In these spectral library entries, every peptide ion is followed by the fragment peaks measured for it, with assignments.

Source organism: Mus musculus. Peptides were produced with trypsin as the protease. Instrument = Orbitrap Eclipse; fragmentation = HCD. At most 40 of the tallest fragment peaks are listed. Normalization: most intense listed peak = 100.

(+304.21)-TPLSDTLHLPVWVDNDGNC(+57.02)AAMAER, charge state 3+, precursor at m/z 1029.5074
110.0714 100 imm H
159.0916 12 imm W
169.1337 11 internal-PV-CO
175.1190 12 y1
181.6035 8
197.1283 9 internal-PV
223.1553 10 internal-LH-CO
251.1502 11 internal-LH
286.1036 7
378.2672 8 a1
383.2078 10 internal-PVW
406.2622 69 b1
451.2514 8
460.2565 13
577.2768 9 y5
585.3281 23 b8++
616.3995 29 b3
641.8710 9 b9++
648.3136 8 y6
703.4317 11 b4
764.3942 7
818.4585 45 b5
875.4797 9
901.4953 25 b6-H2O
919.5058 64 b6
979.4088 76 y9
988.5635 8
1004.5948 19 a7
1014.5796 21 b7-H2O
1032.5900 88 b7
1094.4349 7 y10
1169.6492 10 b8
1191.4531 7 y11-NH3
1208.4789 42 y11
1323.5056 24 y12
1422.5745 22 y13
1608.6541 16 y14
1787.7566 10 y16-NH3
1804.7761 62 y16
1918.8632 8
Confidence: 99%

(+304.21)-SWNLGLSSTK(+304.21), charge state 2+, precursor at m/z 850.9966
181.5983 20
230.1704 49
233.1804 20
305.2148 46 whole tag
392.2469 78 b1
451.3204 52 y1
552.3679 30 y2
578.3264 27 b2
639.4004 44 y3
692.3698 91 b3
726.4328 71 y4
728.3677 57
777.4591 23 a4
778.4614 24
805.4538 50 b4
839.5163 20 y5
842.4920 16
842.9834 19
862.4747 53 b5
896.5380 65 y6
948.5671 15
975.5593 30 b6
976.5620 50
1009.6216 22 y7
1010.6246 30
1063.5935 34
1124.6678 24
1284.5574 25
1310.7476 23
1397.7792 20
1472.8248 20
1540.7125 33
1540.8528 69
1541.7107 45
1541.8510 100
1544.7222 36
1544.8625 66
1545.7257 45
1546.7296 58
1546.8712 89
Confidence: 99%

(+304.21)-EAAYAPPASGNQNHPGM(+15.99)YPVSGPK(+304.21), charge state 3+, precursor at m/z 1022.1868
110.0715 9 imm H
181.6044 25
230.1703 9
305.2147 11 whole tag
434.2574 29 b1
451.3204 7 y1
505.2947 22 b2
548.3730 20 y2
576.3315 44 b3
605.3943 28 y3
652.3063 6
692.4261 33 y4
711.4001 14 a4
739.3949 63 b4
766.3478 13
782.4370 8 a5
810.4318 100 b5
834.4078 5
843.4207 6
856.9201 10 b14++
875.4100 7
888.5469 47 y6
903.4069 22
907.4824 6 b6
975.9775 5
995.5100 8
1001.1882 37
1030.5035 7
1051.6093 10 y7
1057.5024 6
1088.0509 6
1096.0637 12 y19-CH4SO++
1096.5651 30 y19-CH4SO++ isotope
1128.0631 7 y19++
1128.5695 11 y19++ isotope
1132.0861 5
1288.7217 29 y10-CH4SO
1352.7203 14 y10
1423.2206 5
1575.7709 7 b13
Confidence: 98%

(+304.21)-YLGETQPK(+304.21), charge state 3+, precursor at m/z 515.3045
110.0714 19
148.7653 4
187.0714 6 internal-GE
195.0764 5
212.1031 4 internal-TQ-H2O
230.1138 6 internal-TQ
230.1705 7
270.1086 6
274.6903 20 y2++
305.2148 14 whole tag
329.7144 4
350.2038 4
368.2275 7
388.2519 7
388.2884 7
434.2488 5
440.2832 9 a1
451.3203 55 y1
452.2501 14
468.2780 47 b1
487.3567 5
493.9479 5
546.7957 6
547.3704 4
548.3732 100 y2
553.3674 4 a2
581.3624 35 b2
598.3889 29
614.3477 14
638.3842 43 b3
659.4055 7 y3-NH3
678.3459 7
717.3933 4
735.4480 7
739.4319 12 a4
745.3882 13
767.4267 51 b4
809.3865 7
850.4634 13 b5-H2O
868.4740 9 b5
Confidence: 99%